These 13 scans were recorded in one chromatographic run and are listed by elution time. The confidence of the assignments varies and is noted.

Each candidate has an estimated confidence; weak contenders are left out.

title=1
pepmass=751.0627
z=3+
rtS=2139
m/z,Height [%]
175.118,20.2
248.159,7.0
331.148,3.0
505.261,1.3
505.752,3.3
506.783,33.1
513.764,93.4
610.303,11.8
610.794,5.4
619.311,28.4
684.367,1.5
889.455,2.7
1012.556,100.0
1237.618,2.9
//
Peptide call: unknown

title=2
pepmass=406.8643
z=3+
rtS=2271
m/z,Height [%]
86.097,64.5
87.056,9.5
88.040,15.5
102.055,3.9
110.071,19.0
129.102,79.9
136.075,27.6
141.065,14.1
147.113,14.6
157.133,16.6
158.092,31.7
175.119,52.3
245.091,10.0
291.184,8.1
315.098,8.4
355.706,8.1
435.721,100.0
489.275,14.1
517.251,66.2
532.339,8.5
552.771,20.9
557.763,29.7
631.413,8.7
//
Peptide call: NAYC(+57.02)ELHRR [high, 98%]
Matched peaks:
imm(L/I) 86.097
a1 87.056
imm(E) 102.055
imm(H) 110.071
imm(Y) 136.075
a2 158.092
y1 175.119
y4^2 291.184
y5^2 355.706
y6^2 435.721
y7^2 517.251
y8^2 552.771

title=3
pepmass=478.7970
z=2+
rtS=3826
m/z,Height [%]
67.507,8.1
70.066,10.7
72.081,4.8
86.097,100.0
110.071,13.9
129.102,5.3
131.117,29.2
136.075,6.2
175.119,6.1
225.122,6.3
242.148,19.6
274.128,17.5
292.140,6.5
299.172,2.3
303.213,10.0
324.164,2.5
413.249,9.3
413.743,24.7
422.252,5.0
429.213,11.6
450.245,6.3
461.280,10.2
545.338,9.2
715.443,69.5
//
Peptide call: LQGLLEKR [fairly high, 95%]
Matched peaks:
imm(L/I) 86.097
y1 175.119
b2-17 225.122
b2 242.148
b3 299.172
y2 303.213
y7-18^2 413.249
y7-17^2 413.743
y7^2 422.252
y4 545.338
y6 715.443

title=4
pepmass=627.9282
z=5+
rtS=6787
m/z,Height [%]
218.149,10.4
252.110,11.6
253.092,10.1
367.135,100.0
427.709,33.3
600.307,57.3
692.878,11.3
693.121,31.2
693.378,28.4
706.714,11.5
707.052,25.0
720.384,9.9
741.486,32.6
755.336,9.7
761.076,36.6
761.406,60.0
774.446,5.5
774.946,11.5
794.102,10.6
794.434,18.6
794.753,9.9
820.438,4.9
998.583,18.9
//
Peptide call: GGHDPYKVYAAYHEAVNHKEQPTVILAK [low, 55%] / GGHDPYKVYAAYHQAVNHKEQPTVILAK via the M+1 peak [very low, 30%]
Different peptides fit this precursor.
Matched peaks (best match):
y2 218.149
b3 252.110
HD internal 253.092
b4 367.135
b8^2 427.709
y19^3 707.052
y7 741.486
b7 755.336
y20^3 761.406
y14^2 774.446
y21^3 794.434
y9 998.583

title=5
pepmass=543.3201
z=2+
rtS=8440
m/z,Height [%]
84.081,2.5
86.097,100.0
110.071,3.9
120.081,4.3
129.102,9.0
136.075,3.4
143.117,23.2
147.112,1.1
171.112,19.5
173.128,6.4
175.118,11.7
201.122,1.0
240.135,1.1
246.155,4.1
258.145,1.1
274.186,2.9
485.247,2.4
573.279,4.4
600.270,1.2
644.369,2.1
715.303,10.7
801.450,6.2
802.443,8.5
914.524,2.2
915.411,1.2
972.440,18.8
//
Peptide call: unknown

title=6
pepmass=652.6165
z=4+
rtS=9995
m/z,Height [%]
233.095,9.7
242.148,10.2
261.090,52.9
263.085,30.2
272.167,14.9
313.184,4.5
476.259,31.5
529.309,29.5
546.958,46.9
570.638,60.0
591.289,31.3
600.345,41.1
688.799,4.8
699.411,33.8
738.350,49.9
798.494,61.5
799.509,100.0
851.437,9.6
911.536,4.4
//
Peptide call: unidentified

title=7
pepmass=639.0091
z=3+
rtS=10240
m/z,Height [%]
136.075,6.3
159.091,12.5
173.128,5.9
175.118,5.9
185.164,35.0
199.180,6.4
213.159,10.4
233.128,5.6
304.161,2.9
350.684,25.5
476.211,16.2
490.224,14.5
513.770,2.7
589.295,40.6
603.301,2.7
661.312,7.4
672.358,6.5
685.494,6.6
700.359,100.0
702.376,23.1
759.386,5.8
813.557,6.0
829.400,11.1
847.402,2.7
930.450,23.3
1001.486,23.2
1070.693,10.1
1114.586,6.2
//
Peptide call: VLPAGSYIIATEPLGEER [fairly high, 95%]
Matched peaks:
imm(Y) 136.075
y1 175.118
a2 185.164
b2 213.159
y2 304.161
y6^2 350.684
PAGSY internal 476.211
y4 490.224
PAGSYI internal 589.295
y5 603.301
y6 700.359
y7 829.400
y8 930.450
y9 1001.486

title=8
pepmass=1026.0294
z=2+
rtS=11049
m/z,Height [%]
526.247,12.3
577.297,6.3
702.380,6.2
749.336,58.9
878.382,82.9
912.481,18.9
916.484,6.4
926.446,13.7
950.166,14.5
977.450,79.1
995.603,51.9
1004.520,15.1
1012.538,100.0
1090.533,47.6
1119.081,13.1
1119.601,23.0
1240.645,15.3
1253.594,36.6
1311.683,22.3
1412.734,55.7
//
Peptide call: LGPEEITADIPNVGEAALNK [fairly high, 90%]
Matched peaks:
b5 526.247
y7 702.380
b9 926.446
y10 1012.538
y12 1240.645
y13 1311.683
y14 1412.734

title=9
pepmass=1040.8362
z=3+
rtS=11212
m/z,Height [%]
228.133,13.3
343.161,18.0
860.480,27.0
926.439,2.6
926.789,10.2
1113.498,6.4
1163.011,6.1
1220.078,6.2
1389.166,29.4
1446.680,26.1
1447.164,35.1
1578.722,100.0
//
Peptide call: no confident match

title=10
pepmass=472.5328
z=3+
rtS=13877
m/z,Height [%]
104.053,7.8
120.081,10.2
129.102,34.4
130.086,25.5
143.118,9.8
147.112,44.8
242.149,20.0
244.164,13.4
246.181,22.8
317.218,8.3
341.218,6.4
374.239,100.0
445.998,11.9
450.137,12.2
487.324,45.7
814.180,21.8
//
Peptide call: no peptide assigned

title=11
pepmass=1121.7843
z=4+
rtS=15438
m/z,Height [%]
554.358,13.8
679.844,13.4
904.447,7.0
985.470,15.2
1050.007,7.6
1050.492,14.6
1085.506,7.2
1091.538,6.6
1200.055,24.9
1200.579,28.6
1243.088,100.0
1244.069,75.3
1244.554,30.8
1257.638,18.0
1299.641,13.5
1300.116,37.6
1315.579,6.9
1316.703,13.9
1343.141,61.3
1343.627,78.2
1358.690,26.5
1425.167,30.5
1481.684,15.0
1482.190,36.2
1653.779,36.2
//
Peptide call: none found

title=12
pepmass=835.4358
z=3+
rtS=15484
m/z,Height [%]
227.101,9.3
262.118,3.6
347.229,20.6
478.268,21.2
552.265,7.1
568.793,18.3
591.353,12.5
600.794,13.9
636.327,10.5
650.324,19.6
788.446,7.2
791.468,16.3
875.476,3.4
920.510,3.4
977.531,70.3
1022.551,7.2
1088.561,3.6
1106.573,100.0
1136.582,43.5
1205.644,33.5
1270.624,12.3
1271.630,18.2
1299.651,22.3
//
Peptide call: VPHNLNLSFNYVEGESLLMSLK [fairly high, 95%]
Matched peaks:
FN internal 262.118
y3 347.229
y4 478.268
b10^2 568.793
y5 591.353
b11^2 650.324
b7 788.446
y7 791.468
b8 875.476
y8 920.510
y9 977.531
b9 1022.551
y10-18 1088.561
y10 1106.573
b10 1136.582
y11 1205.644
b11 1299.651

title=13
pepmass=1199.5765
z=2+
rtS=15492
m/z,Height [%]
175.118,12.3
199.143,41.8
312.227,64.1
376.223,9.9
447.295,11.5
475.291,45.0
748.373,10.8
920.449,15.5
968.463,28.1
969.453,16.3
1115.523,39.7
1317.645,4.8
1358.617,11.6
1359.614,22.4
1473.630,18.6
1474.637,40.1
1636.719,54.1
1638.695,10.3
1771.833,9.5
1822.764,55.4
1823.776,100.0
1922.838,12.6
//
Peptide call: no peptide assigned

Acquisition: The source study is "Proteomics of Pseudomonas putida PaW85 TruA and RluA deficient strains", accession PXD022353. The sample was taken from Pseudomonas putida KT2440. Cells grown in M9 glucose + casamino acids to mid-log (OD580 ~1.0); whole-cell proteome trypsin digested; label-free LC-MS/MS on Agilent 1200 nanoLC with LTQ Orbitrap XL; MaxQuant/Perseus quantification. Conditions of this sample: strain: PaW85 (KT2440 isogenic); material: whole cells; genotype: rluA deletion; medium: M9 glucose + casamino acids; time: mid-log phase. Proteins were cut into peptides with trypsin. The spectra were recorded on LTQ Orbitrap XL.